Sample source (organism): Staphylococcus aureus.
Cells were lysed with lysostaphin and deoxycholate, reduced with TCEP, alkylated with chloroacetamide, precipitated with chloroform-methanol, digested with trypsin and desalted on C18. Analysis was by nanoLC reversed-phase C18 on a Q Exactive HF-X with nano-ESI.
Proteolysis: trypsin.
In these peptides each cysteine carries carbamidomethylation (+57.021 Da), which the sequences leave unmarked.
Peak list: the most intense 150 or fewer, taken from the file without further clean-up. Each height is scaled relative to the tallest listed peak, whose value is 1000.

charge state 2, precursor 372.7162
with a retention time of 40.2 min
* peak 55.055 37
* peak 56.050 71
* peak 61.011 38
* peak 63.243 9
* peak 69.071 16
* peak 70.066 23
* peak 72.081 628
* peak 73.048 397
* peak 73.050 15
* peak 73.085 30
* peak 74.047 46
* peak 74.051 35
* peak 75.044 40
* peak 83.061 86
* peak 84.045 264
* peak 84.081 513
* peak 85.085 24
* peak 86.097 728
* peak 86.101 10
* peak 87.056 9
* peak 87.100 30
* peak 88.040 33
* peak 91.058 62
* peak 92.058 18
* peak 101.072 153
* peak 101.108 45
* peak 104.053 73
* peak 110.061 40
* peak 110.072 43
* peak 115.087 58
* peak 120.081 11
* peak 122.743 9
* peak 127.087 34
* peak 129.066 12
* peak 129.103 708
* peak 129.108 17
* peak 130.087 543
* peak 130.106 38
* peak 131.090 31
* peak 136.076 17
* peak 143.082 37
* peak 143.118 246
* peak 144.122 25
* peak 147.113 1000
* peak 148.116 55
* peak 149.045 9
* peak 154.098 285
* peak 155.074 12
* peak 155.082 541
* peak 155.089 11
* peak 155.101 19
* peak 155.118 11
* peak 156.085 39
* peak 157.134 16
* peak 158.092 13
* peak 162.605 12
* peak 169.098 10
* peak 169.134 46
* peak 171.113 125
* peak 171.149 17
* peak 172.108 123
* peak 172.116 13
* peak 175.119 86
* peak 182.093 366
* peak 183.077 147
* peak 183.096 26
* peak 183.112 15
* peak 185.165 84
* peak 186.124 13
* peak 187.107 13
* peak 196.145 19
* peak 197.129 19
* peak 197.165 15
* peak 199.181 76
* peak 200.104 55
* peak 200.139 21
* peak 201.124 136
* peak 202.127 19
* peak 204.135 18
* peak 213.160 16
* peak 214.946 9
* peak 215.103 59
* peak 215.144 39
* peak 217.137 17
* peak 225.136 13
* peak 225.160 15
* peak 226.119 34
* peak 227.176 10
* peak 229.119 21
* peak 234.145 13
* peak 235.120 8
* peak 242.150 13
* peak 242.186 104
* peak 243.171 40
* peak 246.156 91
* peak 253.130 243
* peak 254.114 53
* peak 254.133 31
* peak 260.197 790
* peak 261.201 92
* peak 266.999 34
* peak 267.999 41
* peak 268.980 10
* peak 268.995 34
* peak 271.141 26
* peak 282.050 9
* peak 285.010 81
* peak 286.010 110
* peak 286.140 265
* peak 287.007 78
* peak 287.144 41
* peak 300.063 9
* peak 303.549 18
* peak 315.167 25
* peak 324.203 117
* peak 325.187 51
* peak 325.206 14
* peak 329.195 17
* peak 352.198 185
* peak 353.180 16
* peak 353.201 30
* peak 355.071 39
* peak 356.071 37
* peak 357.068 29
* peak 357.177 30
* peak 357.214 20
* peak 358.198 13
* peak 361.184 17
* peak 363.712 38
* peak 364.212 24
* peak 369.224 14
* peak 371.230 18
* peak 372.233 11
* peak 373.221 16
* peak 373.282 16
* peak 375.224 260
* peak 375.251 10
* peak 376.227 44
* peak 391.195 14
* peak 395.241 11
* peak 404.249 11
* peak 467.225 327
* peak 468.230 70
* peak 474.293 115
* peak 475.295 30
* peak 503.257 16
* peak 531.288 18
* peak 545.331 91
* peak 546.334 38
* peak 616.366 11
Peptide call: QAAVDLK
Estimated confidence: 0.99
Modified residues: none; Precursor mass error: +0.1 ppm; Matched intensity: 71%; Bonds covered: 6 of 6; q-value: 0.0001; Precursor neutral mass: 743.418 Da; Residues the ladder does not order: none
Fragment annotation:
147.113 → y1
260.197 → y2
375.224 → y3
474.293 → y4
545.331 → y5
616.366 → y6
200.104 → b2
271.141 → b3
129.103 → y1-H2O
130.087 → y1-NH3
242.186 → y2-H2O
243.171 → y2-NH3
357.214 → y3-H2O
358.198 → y3-NH3
182.093 → b2-H2O
183.077 → b2-NH3
253.130 → b3-H2O
254.114 → b3-NH3
352.198 → b4-H2O
353.180 → b4-NH3
467.225 → b5-H2O
101.072 → a1
172.108 → a2
363.712 → prec-H2O++
115.087 → internal-AA-CO
143.082 → internal-AA
143.118 → internal-AV-CO
171.113 → internal-AV
187.107 → internal-VD-CO
201.124 → internal-DL-CO
215.103 → internal-VD
229.119 → internal-DL
242.150 → internal-AAV
286.140 → internal-AVD
357.177 → internal-AAVD
72.081 → Imm-V
84.045 → Imm-Q-NH3
84.081 → Imm-K-NH3
86.097 → Imm-L/I
88.040 → Imm-D
101.108 → Imm-K
73.085 → Imm-V iso1
85.085 → Imm-K-NH3 iso1
87.100 → Imm-L/I iso1
130.106 → y1-H2O iso1
131.090 → y1-NH3 iso1
144.122 → internal-AV-CO iso1
148.116 → y1 iso1
172.116 → internal-AV iso1
183.096 → b2-H2O iso1
202.127 → internal-DL-CO iso1
254.133 → b3-H2O iso1
261.201 → y2 iso1
287.144 → internal-AVD iso1
353.201 → b4-H2O iso1
364.212 → prec-H2O++ iso1
376.227 → y3 iso1
468.230 → b5-H2O iso1
475.295 → y4 iso1
546.334 → y5 iso1